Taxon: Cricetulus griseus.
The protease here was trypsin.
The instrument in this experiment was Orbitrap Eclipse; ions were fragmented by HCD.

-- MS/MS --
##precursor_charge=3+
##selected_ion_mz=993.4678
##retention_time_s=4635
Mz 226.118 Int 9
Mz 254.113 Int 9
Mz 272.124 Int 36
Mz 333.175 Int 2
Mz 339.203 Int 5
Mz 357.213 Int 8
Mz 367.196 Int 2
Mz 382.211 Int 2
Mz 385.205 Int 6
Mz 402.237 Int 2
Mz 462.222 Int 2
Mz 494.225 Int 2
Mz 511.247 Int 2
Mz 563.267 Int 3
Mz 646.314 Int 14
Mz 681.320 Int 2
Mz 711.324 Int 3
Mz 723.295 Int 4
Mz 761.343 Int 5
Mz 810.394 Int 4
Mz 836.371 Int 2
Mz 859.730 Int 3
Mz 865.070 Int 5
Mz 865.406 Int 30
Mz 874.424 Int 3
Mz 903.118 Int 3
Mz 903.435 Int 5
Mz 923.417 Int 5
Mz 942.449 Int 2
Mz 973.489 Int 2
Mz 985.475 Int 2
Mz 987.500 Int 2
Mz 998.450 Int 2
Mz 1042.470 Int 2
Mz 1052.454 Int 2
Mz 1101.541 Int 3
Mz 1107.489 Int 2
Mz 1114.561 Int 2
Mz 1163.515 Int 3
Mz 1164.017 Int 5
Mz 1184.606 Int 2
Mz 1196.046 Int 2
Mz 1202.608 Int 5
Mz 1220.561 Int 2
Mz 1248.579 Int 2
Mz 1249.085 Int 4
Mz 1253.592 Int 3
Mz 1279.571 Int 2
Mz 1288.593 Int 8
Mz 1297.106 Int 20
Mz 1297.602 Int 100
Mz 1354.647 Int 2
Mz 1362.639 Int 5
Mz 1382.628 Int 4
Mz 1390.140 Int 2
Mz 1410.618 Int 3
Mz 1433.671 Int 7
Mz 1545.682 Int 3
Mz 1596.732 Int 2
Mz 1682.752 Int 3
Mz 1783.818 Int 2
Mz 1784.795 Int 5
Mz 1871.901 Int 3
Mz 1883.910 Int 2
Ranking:
1) EAAIPGLNEAEVTSGKTEQESLC[Carbamidomethyl]TEEGK via the M+1 peak - 55%
2) EAAIPGLN[Deamidated]EAEVTSGKTEQESLC[Carbamidomethyl]TEEGK - 10%
3) EAAIPGLNEAEVTSGKTEQ[Deamidated]ESLC[Carbamidomethyl]TEEGK - 10%
Neutral mass: 2977.382 Da (M+1 peak)
Peak labels (best match):
- b3-H2O, 254.113
- b3, 272.124
- y3, 333.175
- int. AIPG, 339.203
- a4, 357.213
- b4-H2O, 367.196
- int. PGLN, 382.211
- b4, 385.205
- y4, 462.222
- int. PGLNE, 511.247
- y5, 563.267
- y6, 723.295
- y13-NH3++, 761.343
- y7, 836.371
- y8, 923.417
- y9, 1052.454
- y21++, 1163.515
- y21++ 13C, 1164.017
- y23++, 1248.579
- y23++ 13C, 1249.085
- y24-NH3++, 1288.593
- y24++, 1297.106
- y24++ 13C, 1297.602
- y12, 1410.618
- y15, 1682.752
- y16, 1783.818